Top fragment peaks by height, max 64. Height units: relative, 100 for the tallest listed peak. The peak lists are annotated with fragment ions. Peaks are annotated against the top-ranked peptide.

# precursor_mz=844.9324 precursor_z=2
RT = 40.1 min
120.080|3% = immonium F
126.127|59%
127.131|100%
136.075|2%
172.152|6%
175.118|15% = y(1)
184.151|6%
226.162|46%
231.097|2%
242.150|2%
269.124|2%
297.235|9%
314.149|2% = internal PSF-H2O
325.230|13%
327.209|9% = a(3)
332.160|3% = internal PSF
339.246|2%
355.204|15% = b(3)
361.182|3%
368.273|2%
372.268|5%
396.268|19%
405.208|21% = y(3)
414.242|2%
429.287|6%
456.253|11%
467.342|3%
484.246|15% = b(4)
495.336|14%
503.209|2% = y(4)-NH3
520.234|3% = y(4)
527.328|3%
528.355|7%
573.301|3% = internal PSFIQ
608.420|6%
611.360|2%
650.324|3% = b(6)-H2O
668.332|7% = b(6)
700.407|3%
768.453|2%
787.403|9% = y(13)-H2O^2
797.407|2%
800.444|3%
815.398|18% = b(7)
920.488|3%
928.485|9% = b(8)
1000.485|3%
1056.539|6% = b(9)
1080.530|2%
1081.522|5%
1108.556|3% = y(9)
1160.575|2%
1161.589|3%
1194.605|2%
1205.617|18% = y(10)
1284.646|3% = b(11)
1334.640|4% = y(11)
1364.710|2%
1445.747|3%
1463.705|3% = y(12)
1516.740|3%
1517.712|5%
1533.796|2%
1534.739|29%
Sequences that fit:
#1 PKEEPSFIQIDTER	99%
Formula: C74H117N19O26; Calculated mass: 1687.8417 Da; Precursor mass error: +5.0 ppm; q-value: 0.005; Source protein: Small ribosomal subunit protein bS16 (rpsP, A0AA45R2U4); Taxon: Actinosynnema pretiosum; Measured neutral mass: 1687.850 Da

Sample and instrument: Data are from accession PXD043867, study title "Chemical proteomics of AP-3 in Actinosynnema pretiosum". Organism(s): Actinosynnema pretiosum. The study asks which proteins of the ansamitocin P-3 (AP-3) producer Actinosynnema pretiosum bind its own product. Cell lysates were photo-crosslinked with an AP-3-derived diazirine-alkyne probe (QG-YNE) or a control probe lacking AP-3 (dead-YNE), enriched on streptavidin, and compared by TMT 2-plex in three assays with different UV exposure times. Conditions of this sample: strain: ATCC 31280; material: mycelium cell lysate; genotype: wild type; extract: photoaffinity probe pull-down, streptavidin enrichment; tmt mix: dead-YNE control probe (126) and QG-YNE AP-3 probe (127). The enzyme used for digestion was trypsin. Instrument used: Orbitrap Fusion Lumos. Fragmentation used: HCD.